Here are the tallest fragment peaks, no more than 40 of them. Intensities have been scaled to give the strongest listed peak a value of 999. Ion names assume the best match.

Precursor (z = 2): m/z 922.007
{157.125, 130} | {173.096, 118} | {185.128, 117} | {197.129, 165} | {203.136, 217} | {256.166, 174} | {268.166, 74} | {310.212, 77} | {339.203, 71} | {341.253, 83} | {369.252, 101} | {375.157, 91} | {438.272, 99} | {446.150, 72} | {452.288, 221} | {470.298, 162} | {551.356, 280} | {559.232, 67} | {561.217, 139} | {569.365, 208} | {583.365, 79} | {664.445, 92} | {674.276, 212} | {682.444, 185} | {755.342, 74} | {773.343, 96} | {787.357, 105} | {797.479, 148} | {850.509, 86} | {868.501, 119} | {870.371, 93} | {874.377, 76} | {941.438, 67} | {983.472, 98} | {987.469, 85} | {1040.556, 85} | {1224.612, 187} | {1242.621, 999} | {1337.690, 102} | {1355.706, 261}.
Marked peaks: y2 +LA = 203.136; b3 +VGV = 256.166; b4 +L = 369.252; b5 +T = 470.298; b6 +V = 569.365; b7 +L = 682.444; b8 +D = 797.479; b9 +A = 868.501; b11 +GD = 1040.556; b13 +SD = 1242.621; b14 +I = 1355.706; y2-H2O = 185.128; b5-H2O = 452.288; b6-H2O = 551.356; b7-H2O = 664.445; b9-H2O = 850.509; b13-H2O = 1224.612; b14-H2O = 1337.690; a4 = 341.253
Peptide: VGVLTVLDAGDSDILTALA (98%)
Theoretical neutral mass: 1841.9986 Da; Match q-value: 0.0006; Measured neutral mass: 1841.999 Da; Order not shown by the fragments: V1-V3, G10-D11, S12-D13, L15-A17, L18-A19

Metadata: Protease: trypsin.